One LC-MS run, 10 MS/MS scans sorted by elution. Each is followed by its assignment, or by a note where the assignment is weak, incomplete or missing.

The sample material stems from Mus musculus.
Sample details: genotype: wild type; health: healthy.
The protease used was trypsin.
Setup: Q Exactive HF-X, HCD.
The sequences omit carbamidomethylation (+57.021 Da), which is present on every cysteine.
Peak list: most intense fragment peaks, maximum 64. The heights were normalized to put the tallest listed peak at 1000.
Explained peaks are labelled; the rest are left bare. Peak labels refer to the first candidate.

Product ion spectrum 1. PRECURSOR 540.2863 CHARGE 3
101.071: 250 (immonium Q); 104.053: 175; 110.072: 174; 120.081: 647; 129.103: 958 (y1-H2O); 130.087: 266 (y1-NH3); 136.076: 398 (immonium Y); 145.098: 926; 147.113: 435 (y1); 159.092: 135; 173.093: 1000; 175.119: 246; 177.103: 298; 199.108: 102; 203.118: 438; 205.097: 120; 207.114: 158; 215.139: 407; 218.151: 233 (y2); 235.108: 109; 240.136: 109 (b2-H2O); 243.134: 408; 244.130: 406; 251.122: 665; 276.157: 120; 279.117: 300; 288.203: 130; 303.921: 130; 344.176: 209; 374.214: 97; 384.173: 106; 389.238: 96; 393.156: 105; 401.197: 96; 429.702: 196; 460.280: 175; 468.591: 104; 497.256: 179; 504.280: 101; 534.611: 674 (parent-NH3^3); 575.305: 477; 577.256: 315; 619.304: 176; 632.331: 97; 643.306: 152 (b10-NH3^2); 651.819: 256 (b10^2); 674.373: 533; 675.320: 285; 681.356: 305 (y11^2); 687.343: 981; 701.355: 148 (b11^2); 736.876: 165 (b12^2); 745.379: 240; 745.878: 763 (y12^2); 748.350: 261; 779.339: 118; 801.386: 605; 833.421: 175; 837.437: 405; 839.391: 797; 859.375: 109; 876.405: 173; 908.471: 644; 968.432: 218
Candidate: KEEYERLPQEVAK, strong
Formula: C71H115N19O24; Protein: Deoxynucleoside triphosphate triphosphohydrolase SAMHD1 (Samhd1, Q60710); Organism: Mus musculus; Observed mass: 1617.837 Da

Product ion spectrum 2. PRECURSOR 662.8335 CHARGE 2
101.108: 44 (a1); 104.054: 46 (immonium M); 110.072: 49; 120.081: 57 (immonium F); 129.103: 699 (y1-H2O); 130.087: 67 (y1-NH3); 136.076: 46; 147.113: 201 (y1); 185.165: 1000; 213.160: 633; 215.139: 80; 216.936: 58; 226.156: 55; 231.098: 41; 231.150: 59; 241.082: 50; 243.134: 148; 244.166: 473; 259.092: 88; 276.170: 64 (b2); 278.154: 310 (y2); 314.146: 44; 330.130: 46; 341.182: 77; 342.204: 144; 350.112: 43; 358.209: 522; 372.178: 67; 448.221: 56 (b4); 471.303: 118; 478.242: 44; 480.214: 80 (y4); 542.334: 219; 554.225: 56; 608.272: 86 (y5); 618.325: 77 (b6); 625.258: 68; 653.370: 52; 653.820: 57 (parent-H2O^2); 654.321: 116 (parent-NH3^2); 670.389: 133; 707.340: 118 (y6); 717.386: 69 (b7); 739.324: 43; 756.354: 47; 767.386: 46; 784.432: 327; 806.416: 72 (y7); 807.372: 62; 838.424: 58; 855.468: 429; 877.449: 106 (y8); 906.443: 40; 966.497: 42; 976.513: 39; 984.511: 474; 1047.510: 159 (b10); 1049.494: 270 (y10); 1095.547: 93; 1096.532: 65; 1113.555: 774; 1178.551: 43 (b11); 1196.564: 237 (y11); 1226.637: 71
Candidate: KFGDAVVQSDMK, very strong
Formula: C57H93N15O19S; Observed mass: 1323.652 Da
Probable co-eluting peptide: VLEEANQAINPK, charge 2, m/z 663.36; its peaks: b2 213.160, y2 244.166, b3 342.204, y3 358.209, y5 542.334, y6 670.389, y7 784.432, y8 855.468, y9 984.511, y10 1113.555, y11 1226.637

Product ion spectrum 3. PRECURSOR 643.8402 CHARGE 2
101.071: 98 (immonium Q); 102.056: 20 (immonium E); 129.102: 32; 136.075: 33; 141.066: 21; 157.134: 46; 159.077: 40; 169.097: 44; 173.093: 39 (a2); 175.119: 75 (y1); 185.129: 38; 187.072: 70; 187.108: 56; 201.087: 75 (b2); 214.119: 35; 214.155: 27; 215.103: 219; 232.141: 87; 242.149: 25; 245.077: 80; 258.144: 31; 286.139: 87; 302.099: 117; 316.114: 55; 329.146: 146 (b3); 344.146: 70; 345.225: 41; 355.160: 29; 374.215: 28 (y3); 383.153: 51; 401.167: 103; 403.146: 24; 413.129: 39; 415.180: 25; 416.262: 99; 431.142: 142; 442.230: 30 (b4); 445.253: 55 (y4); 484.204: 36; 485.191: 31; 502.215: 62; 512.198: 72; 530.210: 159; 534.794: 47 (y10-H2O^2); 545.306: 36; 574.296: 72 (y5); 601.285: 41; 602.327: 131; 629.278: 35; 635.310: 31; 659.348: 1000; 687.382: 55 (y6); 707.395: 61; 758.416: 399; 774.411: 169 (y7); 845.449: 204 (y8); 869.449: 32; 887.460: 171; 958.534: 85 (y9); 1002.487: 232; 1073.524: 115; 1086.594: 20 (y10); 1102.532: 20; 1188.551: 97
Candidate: AEQLASLEAAQR, very strong
Formula: C53H91N17O20; Protein: Tight junction protein ZO-3 (Tjp3, Q9QXY1); Organism: Mus musculus; Observed mass: 1285.666 Da
Probable co-eluting peptide: VNADEVGGEALGR, charge 2, m/z 643.82; its peaks: b2 214.119, y2 232.141, y3 345.225, y4 416.262, y5 545.306, y6 602.327, y7 659.348, y8 758.416, y9 887.460, y10 1002.487, y11 1073.524

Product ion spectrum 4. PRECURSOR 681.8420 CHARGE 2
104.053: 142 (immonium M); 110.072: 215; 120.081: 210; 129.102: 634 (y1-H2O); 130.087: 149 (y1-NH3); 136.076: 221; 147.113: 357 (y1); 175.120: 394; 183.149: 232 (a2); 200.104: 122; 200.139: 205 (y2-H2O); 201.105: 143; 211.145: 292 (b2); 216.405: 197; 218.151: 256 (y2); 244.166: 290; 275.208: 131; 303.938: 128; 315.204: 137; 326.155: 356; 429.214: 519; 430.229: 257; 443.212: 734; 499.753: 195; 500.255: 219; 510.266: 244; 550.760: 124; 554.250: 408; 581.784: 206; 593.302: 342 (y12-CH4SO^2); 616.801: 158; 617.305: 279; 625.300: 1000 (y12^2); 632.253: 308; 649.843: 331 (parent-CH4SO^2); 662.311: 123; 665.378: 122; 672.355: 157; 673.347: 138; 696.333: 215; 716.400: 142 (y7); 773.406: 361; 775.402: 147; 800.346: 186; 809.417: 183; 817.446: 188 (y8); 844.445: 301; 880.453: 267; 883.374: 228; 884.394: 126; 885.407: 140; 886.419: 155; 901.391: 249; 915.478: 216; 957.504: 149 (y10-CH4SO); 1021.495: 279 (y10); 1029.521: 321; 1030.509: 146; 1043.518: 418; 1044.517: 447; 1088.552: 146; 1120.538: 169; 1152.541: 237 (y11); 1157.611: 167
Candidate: LPMGM[Oxidation]TAENLAAK, very strong
Formula: C57H99N15O19S2; Protein: 3-ketoacyl-CoA thiolase, mitochondrial (Acaa2, Q8BWT1); Organism: Mus musculus; Observed mass: 1361.669 Da
Probable co-eluting peptide: RHEMPPHIYAIADTAYR, charge 3, m/z 681.01; its peaks: y1 175.120, y4 510.266, b4 554.250, y6 696.333, y7 809.417, y8 880.453, y9 1043.518

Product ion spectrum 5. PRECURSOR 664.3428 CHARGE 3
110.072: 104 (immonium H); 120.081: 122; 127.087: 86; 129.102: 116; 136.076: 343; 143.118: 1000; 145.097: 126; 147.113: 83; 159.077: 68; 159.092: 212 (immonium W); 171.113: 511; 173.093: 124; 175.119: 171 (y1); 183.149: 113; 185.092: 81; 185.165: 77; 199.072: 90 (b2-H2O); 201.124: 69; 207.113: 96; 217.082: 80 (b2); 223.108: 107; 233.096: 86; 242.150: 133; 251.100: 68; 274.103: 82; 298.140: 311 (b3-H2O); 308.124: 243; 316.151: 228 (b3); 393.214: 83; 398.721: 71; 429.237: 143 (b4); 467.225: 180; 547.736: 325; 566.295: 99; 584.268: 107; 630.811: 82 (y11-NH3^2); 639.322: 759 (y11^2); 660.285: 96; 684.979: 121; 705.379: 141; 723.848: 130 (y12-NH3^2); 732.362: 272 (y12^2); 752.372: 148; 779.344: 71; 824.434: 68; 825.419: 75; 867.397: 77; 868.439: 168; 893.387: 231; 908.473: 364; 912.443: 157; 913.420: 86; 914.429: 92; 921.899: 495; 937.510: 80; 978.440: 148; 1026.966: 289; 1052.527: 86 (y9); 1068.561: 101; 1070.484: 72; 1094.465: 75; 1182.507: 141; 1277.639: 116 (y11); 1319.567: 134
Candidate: DTVIVWPQDNGLNHVQR, very strong
Formula: C87H135N27O27; Protein: Diamine oxidase [copper-containing] (Aoc1, Q8JZQ5); Organism: Mus musculus; Observed mass: 1990.007 Da

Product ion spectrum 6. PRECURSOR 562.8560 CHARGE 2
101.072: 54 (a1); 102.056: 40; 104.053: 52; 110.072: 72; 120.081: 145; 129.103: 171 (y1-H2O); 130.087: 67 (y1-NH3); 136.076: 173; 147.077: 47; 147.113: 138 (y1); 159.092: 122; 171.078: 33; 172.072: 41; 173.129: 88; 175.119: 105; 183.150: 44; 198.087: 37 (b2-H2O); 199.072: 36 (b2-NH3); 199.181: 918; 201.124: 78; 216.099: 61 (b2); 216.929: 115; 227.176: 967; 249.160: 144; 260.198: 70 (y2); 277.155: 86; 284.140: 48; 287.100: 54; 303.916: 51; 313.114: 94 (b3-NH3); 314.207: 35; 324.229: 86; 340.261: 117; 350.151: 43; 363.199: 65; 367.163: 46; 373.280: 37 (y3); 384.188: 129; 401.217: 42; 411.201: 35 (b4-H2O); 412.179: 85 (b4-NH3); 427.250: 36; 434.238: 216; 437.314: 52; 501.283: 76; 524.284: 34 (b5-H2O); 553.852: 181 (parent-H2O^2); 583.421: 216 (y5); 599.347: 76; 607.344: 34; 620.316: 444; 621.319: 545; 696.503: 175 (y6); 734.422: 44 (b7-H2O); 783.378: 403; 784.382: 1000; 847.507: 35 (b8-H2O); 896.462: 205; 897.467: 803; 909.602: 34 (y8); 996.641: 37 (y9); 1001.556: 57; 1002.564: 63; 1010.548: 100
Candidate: QSNVLPIIIK, very strong
Formula: C52H93N13O14; Protein: Translation initiation factor IF-2, mitochondrial (Mtif2, Q91YJ5); Organism: Mus musculus; Observed mass: 1123.697 Da
Probable co-eluting peptide: LLIYWASTR, charge 2, m/z 561.82; its peaks: y1 175.119, b2 227.176, b3 340.261, y3 363.199, y4 434.238, y5 620.316, y6 783.378, y7 896.462

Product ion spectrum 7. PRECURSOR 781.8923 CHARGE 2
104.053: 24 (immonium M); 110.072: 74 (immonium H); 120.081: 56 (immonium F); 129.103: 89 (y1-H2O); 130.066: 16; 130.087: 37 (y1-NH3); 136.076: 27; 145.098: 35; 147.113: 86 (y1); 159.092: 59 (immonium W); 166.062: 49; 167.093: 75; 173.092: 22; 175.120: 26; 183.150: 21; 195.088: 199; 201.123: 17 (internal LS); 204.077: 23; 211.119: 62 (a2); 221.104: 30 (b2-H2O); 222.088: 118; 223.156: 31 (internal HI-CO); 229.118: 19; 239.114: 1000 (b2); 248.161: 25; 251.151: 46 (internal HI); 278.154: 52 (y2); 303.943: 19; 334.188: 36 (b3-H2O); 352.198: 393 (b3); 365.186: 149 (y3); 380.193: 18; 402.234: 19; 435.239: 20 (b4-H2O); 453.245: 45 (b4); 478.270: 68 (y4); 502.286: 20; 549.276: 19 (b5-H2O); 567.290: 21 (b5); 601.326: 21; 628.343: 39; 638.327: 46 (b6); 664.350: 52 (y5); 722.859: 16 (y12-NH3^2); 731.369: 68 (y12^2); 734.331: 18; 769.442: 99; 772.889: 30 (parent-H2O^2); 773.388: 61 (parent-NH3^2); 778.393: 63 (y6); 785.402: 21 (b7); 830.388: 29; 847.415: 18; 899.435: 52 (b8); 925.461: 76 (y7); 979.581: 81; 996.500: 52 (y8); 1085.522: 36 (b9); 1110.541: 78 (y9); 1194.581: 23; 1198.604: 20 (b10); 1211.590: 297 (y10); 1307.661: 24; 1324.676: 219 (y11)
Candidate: THITNAFNWLSMK, very strong
Formula: C71H107N19O19S; Protein: Pregnancy zone protein (Pzp, Q61838); Organism: Mus musculus; Observed mass: 1561.770 Da

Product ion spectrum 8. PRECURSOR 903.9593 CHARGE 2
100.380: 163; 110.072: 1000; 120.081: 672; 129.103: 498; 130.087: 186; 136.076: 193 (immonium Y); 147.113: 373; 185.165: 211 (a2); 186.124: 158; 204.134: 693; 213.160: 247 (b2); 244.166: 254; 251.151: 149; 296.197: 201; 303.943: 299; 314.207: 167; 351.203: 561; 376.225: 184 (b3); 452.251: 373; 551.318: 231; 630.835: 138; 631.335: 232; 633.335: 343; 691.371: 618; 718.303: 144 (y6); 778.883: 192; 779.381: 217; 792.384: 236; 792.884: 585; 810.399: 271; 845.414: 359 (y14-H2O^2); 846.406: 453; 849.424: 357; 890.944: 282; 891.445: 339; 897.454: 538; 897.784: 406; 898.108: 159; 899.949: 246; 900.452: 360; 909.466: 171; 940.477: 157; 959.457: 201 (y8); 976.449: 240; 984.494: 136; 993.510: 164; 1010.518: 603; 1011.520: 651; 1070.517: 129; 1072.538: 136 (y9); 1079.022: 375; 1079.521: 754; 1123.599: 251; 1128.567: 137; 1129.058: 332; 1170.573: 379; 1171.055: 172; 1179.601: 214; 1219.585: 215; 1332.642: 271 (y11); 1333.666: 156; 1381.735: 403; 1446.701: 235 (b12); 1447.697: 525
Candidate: VLYVMELLQNQDEGR, strong
Formula: C78H127N21O26S; Protein: Enhancer of mRNA-decapping protein 4 (Edc4, Q3UJB9); Organism: Mus musculus; Observed mass: 1805.904 Da
Probable co-eluting peptide: RFESIPDMLELDHLTVSGDVTFGK, charge 3, m/z 902.79; its peaks: y1 147.113, y2 204.134, y3 351.203, y4 452.251, y5 551.318, b5 633.335, y8 810.399, y9 909.466, y10 1010.518, y11 1123.599

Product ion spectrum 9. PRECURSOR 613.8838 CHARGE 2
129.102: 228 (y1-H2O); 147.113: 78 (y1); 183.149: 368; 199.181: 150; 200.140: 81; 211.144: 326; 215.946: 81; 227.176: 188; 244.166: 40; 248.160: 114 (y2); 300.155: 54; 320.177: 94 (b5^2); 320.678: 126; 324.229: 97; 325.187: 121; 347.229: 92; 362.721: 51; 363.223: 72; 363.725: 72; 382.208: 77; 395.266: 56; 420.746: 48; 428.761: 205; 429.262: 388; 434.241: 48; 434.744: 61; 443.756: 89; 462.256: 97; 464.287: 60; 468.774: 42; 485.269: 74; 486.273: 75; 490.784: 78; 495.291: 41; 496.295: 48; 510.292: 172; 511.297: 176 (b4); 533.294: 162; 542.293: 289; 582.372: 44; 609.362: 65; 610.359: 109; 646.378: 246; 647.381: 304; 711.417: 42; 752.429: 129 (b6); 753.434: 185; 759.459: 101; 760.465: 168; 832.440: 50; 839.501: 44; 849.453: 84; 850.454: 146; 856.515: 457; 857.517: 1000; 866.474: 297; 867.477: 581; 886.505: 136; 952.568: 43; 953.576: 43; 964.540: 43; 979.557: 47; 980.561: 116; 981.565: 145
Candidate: KERPQLVKTK, moderate
Observed mass: 1225.753 Da
Probable co-eluting peptide: KEGGLGPLNIPLLADVTK, charge 3, m/z 612.36; its peaks: y3 347.229, y4 462.256, b5 485.269, y5 533.294, b6 542.293, y6 646.378, y7 759.459, y8 856.515, b9 866.474, b10 979.557

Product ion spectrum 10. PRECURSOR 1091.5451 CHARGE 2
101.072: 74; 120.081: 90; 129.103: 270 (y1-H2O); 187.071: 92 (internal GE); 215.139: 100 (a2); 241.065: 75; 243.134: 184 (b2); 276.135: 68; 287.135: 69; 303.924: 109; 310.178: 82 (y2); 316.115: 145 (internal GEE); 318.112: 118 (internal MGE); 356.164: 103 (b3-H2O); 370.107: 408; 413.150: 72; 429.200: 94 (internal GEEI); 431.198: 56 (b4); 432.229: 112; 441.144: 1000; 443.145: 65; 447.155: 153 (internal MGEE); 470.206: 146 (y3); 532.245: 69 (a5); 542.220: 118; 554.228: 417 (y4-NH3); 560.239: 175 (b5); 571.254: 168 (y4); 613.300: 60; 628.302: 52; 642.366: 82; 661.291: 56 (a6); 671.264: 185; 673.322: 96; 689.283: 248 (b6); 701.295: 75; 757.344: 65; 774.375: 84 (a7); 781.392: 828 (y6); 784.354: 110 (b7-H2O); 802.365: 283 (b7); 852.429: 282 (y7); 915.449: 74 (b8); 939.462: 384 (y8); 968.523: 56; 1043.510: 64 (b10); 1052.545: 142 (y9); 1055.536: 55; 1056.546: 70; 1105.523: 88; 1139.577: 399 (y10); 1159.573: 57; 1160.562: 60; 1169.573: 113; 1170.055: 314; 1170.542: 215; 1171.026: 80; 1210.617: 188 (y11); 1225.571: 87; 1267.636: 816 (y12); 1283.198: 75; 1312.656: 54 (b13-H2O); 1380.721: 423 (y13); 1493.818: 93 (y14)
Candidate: ELMGEEILGASLSAPLTCYK, very strong
Formula: C95H156N22O32S2; Protein: Leucine--tRNA ligase, cytoplasmic (Lars1, Q8BMJ2); Organism: Mus musculus; Observed mass: 2181.076 Da